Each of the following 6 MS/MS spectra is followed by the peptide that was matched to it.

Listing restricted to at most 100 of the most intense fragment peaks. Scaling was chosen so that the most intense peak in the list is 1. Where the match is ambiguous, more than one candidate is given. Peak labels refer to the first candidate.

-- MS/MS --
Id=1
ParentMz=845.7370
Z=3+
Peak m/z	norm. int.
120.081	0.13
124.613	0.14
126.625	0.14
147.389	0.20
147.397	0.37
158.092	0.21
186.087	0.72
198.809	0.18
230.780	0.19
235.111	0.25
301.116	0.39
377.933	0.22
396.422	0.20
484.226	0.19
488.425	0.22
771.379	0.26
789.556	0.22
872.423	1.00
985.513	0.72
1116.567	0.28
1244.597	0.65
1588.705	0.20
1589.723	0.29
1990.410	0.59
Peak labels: 120.081: imm(F), 158.092: a2, 186.087: b2, 301.116: b3, 484.226: y4, 771.379: y7, 872.423: y8, 985.513: y9, 1116.567: y10, 1244.597: y11
Ranked matches:
#1 NADFIAAMLSEQQMLTSSIHGDR (prob. 0.90)
PTMs: none; Error: -0.1 ppm

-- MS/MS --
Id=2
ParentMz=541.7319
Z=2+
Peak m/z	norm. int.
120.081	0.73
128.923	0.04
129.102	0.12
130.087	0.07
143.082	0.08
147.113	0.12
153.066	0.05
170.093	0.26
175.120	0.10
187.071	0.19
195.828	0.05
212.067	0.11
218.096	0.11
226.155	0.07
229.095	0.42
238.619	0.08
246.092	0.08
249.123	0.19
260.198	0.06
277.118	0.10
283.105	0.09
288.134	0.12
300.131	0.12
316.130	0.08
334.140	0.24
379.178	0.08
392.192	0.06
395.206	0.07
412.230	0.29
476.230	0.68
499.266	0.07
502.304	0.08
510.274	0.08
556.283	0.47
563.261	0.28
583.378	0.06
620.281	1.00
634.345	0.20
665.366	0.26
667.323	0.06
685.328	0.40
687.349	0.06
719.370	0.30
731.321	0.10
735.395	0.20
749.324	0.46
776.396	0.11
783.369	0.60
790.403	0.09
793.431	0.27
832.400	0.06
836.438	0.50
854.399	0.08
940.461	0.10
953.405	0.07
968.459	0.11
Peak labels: 120.081: imm(F), 175.120: y1, 187.071: b2, 316.130: b3-H2O, 334.140: b3, 379.178: y3, 412.230: y4-CH4SO, 476.230: y4, 499.266: y5-CH4SO, 556.283: y6-CH4SO, 563.261: y5, 620.281: y6, 685.328: y7-CH4SO, 731.321: y7-H2O, 749.324: y7, 832.400: y8-CH4SO, 953.405: y9
Ranked matches:
#1 EGFEGSPGM[Oxidation]R (prob. 0.99)
PTMs: oxidation on M9; Error: -0.6 ppm; Source protein: Collagen alpha-1(IV) chain (LOC113501211, A0A7E5WD26); Species: Trichoplusia ni

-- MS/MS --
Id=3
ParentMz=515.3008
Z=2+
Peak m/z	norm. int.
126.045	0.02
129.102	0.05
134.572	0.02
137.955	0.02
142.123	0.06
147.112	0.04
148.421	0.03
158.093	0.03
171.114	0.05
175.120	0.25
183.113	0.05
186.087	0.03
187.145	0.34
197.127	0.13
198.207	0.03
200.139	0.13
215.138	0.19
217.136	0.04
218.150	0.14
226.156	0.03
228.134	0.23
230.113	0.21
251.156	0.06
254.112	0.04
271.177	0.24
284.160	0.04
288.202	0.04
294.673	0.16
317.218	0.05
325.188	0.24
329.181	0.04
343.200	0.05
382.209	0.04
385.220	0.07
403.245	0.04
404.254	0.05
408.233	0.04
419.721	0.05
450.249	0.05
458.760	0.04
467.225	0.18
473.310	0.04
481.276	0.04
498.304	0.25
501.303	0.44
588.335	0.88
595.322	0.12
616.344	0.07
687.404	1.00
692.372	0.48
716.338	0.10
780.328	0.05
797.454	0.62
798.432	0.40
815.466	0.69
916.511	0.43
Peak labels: 129.102: y1-H2O, 147.112: y1, 171.114: int. VA, 187.145: a2, 197.127: b2-H2O, 200.139: y2-H2O, 215.138: b2, 218.150: y2, 228.134: int. QV, 230.113: int. TQ, 251.156: y5^2, 284.160: int. VSP, 294.673: y6^2, 317.218: y3, 325.188: b3-H2O, 329.181: int. TQV, 343.200: b3, 404.254: y4, 408.233: y8^2, 450.249: y9-NH3^2, 458.760: y9^2, 501.303: y5, 588.335: y6, 687.404: y7, 797.454: y8-H2O, 798.432: y8-NH3, 815.466: y8, 916.511: y9
Ranked matches:
#1 ITQVSPSVAK (prob. 0.99)
PTMs: none; Error: +0.4 ppm; Source protein: Small subunit processome component 20 homolog (LOC113494703, A0A7E5VKX4); Species: Trichoplusia ni

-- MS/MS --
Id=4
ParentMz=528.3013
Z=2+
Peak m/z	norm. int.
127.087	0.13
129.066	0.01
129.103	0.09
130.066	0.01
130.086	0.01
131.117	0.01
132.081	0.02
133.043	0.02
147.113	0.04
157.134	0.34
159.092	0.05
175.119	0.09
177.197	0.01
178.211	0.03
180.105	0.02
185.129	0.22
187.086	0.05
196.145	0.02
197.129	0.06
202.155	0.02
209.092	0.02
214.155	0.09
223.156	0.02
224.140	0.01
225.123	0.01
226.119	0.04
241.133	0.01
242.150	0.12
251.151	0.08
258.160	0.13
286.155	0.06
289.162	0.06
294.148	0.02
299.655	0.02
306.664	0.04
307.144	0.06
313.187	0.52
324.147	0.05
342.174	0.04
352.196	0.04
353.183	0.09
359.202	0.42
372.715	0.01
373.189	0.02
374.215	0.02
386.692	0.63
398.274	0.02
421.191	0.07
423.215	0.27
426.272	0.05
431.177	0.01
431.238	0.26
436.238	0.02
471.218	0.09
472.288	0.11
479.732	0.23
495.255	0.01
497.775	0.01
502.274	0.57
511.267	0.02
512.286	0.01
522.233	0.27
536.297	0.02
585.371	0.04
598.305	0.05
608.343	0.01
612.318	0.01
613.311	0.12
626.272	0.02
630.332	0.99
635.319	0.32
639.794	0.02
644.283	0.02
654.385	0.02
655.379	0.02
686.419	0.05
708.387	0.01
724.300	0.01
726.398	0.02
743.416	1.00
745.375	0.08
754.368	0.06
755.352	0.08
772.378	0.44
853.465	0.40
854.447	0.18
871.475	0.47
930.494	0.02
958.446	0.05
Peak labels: 157.134: a2, 175.119: y1, 185.129: b2, 214.155: int. LQ-CO, 242.150: int. LQ, 289.162: y2, 313.187: b3, 398.274: a4, 426.272: b4, 431.238: y4, 436.238: y8^2, 502.274: y5, 608.343: b6-NH3, 613.311: y6-NH3, 630.332: y6, 743.416: y7, 854.447: y8-NH3, 871.475: y8
Ranked matches:
#1 ALQIQAAANR (prob. 0.99)
PTMs: none; Error: -0.3 ppm; Source protein: MICOS complex subunit MIC60 (LOC113494706, A0A7E5VKW5); Species: Trichoplusia ni

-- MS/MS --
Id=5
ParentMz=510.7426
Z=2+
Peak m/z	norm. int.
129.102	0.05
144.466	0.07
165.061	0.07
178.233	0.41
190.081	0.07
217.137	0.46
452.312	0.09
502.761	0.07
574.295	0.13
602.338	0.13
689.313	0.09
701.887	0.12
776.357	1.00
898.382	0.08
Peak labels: 217.137: a2, 574.295: y5, 689.313: y6, 776.357: y7
Ranked matches:
#1 MLSDQAEAR (prob. 0.90)
PTMs: none; Error: +0.1 ppm

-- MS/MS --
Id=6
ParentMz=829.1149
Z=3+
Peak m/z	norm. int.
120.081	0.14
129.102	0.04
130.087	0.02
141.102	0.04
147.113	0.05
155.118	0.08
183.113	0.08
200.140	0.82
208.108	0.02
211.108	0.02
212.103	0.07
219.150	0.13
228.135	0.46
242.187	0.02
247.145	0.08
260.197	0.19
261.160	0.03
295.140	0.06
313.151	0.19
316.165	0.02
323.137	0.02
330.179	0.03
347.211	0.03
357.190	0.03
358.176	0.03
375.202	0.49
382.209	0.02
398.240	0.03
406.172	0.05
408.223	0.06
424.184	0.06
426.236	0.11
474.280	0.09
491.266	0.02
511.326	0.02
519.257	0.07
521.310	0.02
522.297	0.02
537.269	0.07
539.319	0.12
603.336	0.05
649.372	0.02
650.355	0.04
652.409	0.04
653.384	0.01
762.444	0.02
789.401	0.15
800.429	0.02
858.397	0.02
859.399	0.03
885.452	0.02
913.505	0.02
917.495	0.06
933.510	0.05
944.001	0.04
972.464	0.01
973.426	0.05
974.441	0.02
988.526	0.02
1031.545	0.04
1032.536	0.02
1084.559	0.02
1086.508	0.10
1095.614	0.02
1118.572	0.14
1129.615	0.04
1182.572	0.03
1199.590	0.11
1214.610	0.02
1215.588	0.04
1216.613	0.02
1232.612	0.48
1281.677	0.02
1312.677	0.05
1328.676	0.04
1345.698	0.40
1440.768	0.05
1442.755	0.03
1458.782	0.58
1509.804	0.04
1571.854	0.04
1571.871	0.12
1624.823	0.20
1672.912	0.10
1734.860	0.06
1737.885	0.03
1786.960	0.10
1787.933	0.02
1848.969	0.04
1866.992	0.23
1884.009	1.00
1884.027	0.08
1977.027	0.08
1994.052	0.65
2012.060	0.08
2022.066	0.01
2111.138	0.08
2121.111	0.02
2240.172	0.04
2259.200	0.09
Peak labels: 120.081: imm(F), 129.102: y1-H2O, 130.087: y1-NH3, 147.113: y1, 200.140: a2, 211.108: b2-NH3, 212.103: int. PN, 219.150: int. FV-CO, 228.135: b2, 242.187: y2-H2O, 247.145: int. FV, 260.197: y2, 261.160: int. IF, 295.140: int. PNT-H2O, 313.151: int. PNT, 330.179: int. SNK, 347.211: a3, 357.190: b3-H2O, 358.176: b3-NH3, 375.202: b3, 426.236: int. PNTI, 539.319: int. PNTIL, 603.336: y5, 652.409: int. PNTILI, 789.401: y7, 917.495: y8, 1031.545: y9, 1118.572: y10, 1129.615: y20^2, 1214.610: y11-H2O, 1215.588: y11-NH3, 1232.612: y11, 1328.676: y12-NH3, 1345.698: y12, 1440.768: y13-H2O, 1458.782: y13, 1571.871: y14, 1672.912: y15, 1786.960: y16, 1866.992: y17-NH3, 1884.009: y17, 1994.052: b18-H2O, 2012.060: b18
Ranked matches:
#1 NIFVQPNTILINSNKGEEVDLK (prob. 0.99)
PTMs: none; Error: +0.2 ppm; Source protein: Dipeptidyl peptidase 3 (LOC113495042, A0A7E5VMK3); Species: Trichoplusia ni

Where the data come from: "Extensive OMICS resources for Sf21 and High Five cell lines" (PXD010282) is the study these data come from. Organisms in this study: Spodoptera frugiperda and Trichoplusia ni. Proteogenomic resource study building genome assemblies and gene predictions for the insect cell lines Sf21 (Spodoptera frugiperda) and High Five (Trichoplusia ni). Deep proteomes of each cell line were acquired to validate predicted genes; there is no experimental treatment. Protein digestion was performed with trypsin. Fragment m/z values are singly charged equivalents where a charge could be assigned, and as recorded otherwise.